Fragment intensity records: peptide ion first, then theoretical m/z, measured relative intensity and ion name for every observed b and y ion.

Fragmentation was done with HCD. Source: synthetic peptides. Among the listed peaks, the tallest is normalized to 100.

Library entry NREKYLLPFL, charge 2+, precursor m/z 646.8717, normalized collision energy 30
132.102|8 (y1)
279.170|21 (y2)
376.223|91 (y3)
402.722|5 (b6 2+)
459.264|6 (b7 2+)
489.307|6 (y4)
507.790|13 (b8 2+)
528.289|5 (b4)
581.324|11 (b9 2+)
691.352|3 (b5)
804.436|19 (b6)
917.520|100 (b7)

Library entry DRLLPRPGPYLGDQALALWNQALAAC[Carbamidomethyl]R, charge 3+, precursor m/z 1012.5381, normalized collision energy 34
175.119|15 (y1)
272.135|7 (b2)
335.150|3 (y2)
376.232|7 (b6 2+)
385.219|3 (b3)
406.187|5 (y3)
453.269|2 (b8 2+)
477.224|9 (y4)
498.303|7 (b4)
590.308|6 (y5)
639.870|2 (b11 2+)
661.345|10 (y6)
668.380|16 (b12 2+)
725.894|100 (b13 2+)
751.457|3 (b6)
789.404|7 (y7)
789.923|5 (b14 2+)
793.417|2 (y14 2+)
825.442|9 (b15 2+)
881.984|9 (b16 2+)
903.447|22 (y8)
917.502|14 (b17 2+)
1067.084|6 (b19 2+)
1089.526|21 (y9)
1124.105|4 (b20 2+)
1143.078|2 (y21 2+)
1202.610|12 (y10)
1223.653|4 (b22 2+)
1269.655|4 (y23 2+)
1273.647|13 (y11)
1280.195|3 (b23 2+)
1315.714|5 (b24 2+)
1326.197|3 (y24 2+)
1351.232|2 (b25 2+)
1382.739|4 (y25 2+)
1386.731|5 (y12)
1457.768|5 (y13)
1585.827|23 (y14)

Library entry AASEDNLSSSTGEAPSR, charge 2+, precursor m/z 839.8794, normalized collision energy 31
143.081|6 (b2)
175.119|5 (y1)
230.114|6 (b3)
262.151|3 (y2)
359.156|2 (b4)
359.204|27 (y3)
430.241|24 (y4)
474.183|5 (b5)
588.226|5 (b6)
616.305|17 (y6)
701.310|10 (b7)
717.353|13 (y7)
725.326|1 (y14 2+)
788.342|2 (b8)
804.385|21 (y8)
891.417|41 (y9)
978.449|100 (y10)
1091.533|20 (y11)
1205.576|13 (y12)
1320.603|15 (y13)
1449.645|4 (y14)
1536.677|2 (y15)

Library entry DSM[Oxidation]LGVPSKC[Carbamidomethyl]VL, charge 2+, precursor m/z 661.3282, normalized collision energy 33
132.102|10 (y1)
203.066|4 (b2)
231.170|7 (y2)
350.102|71 (b3)
352.194|1 (y6 2+)
391.201|7 (y3)
463.186|9 (b4)
519.296|14 (y4)
520.207|30 (b5)
546.247|1 (b10 2+)
606.328|6 (y5)
619.276|17 (b6)
703.381|100 (y6)
716.328|1 (b7)
802.449|8 (y7)
859.471|11 (y8)
931.455|1 (b9)
972.555|5 (y9)
1091.486|9 (b10)
1190.554|1 (b11)

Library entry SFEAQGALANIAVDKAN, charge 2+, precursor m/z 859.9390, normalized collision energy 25
133.061|6 (y1)
204.098|9 (y2)
235.108|69 (b2)
332.193|31 (y3)
364.150|81 (b3)
435.187|60 (b4)
447.220|100 (y4)
458.248|1 (y9 2+)
546.288|50 (y5)
563.246|33 (b5)
578.820|1 (y12 2+)
617.325|87 (y6)
620.267|15 (b6)
642.849|16 (y13 2+)
678.367|17 (y14 2+)
691.305|32 (b7)
730.409|22 (y7)
742.889|9 (y15 2+)
758.394|4 (b15 2+)
793.912|15 (b16 2+)
804.389|25 (b8)
816.423|1 (y16 2+)
844.452|44 (y8)
875.426|17 (b9)
915.489|65 (y9)
989.469|8 (b10)
1028.573|47 (y10)
1099.611|20 (y11)
1102.553|23 (b11)
1156.632|85 (y12)
1173.590|10 (b12)
1272.658|10 (b13)
1284.691|22 (y13)
1355.728|15 (y14)
1387.685|4 (b14)
1484.770|5 (y15)
1515.780|1 (b15)